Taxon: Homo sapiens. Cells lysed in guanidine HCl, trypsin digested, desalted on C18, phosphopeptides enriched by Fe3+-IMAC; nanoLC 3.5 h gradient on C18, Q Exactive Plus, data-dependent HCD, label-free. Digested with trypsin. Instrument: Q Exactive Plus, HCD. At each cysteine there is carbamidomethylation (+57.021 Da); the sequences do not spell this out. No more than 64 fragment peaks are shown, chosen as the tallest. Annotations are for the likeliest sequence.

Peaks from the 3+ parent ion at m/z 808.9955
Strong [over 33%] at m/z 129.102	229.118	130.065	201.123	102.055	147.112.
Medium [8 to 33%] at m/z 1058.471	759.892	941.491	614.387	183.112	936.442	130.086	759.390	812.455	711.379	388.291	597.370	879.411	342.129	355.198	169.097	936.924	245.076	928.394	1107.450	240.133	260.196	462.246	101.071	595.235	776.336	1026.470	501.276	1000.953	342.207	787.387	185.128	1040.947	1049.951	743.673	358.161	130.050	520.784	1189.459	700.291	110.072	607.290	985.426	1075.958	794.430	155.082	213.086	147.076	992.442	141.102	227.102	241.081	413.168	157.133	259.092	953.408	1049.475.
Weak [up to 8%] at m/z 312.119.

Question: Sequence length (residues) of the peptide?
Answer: 19 residues.

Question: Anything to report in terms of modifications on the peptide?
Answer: Yes, as follows: phosphorylation on S5, oxidation on M9 and phosphorylation on S14.

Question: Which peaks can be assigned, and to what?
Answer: y1 +K (147.112); y2 +I (260.196); y3 +K (388.291); y5 +PE (614.387); b2 +ID (229.118); b3 +E (358.161); y1-H2O (129.102); y1-NH3 (130.086); y6-H3PO4²⁺ (342.207); y7-H3PO4 (812.455); y8-H3PO4 (941.491); y9-H3PO4²⁺ (520.784); y13-H3PO4²⁺ (787.387); y16-H3PO4²⁺ (985.426); y17-H3PO4²⁺ (1049.951); y18-H3PO4²⁺ (1107.450); b10-H3PO4 (1189.459); b10-H3PO4²⁺ (595.235); a2 (201.123); p-H3PO4³⁺ (776.336); int PEK (355.198); Imm-E (102.055)

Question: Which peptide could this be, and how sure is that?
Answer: IDENS[+79.9663]DKEM[+15.9949]EVEES[+79.9663]PEKIK (0.99)

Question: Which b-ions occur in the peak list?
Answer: b2 and b3.

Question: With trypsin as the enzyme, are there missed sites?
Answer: 2 missed: after K7 and K17.

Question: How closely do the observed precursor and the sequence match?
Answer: theoretical_mz=808.9970; error=-1.9 ppm.

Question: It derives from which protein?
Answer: Formin-binding protein 4 (FNBP4, Q8N3X1), residues 495 to 513.